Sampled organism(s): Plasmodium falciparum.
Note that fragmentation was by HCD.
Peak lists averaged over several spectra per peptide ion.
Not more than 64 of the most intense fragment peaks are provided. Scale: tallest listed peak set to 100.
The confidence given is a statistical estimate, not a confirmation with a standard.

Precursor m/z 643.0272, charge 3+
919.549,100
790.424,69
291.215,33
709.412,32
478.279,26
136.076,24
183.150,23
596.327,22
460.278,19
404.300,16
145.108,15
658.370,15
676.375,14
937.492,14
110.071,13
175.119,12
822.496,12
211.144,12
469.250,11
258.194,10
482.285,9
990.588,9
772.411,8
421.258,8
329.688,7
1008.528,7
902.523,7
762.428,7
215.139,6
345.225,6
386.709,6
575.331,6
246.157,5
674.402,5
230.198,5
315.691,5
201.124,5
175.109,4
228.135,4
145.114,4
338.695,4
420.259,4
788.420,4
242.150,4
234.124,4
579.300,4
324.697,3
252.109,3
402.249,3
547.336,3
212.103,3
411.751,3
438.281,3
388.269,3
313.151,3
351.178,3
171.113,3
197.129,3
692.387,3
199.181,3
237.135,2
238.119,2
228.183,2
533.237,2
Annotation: 175.119 y1+; 246.157 y2+; 345.225 y3+; 482.285 y4+; 596.327 y5+; 709.412 y6+; 822.496 y7+; 411.751 y7++; 919.549 y8+; 460.278 y8++; 990.588 y9+; 258.194 b1+; 421.258 b2+; 478.279 b3+; 575.331 b4+; 676.375 b5+; 790.424 b6+; 937.492 b7+; 1008.528 b8+; 579.300 y5-NH3+; 692.387 y6-NH3+; 902.523 y8-NH3+; 658.370 b5-H2O+; 772.411 b6-H2O+; 230.198 a1+; 547.336 a4+; 762.428 a6+; 171.113 int VA; 183.150 int PI-CO; 211.144 int PI; 228.135 int IN; 237.135 int HV; 252.109 int NH; 313.151 int PTN; 351.178 int NHV; 674.402 int PIINHV; 110.071 immonium H; 136.076 immonium Y; 145.108 intact tag
Ranking:
1) (itraq4)-LYGPTNFAPIINHVAR: 0.99
Formula: C87[13C]3H139N24[15N]O22
Bonds covered: 15 of 15
Residues whose order the peaks leave open: none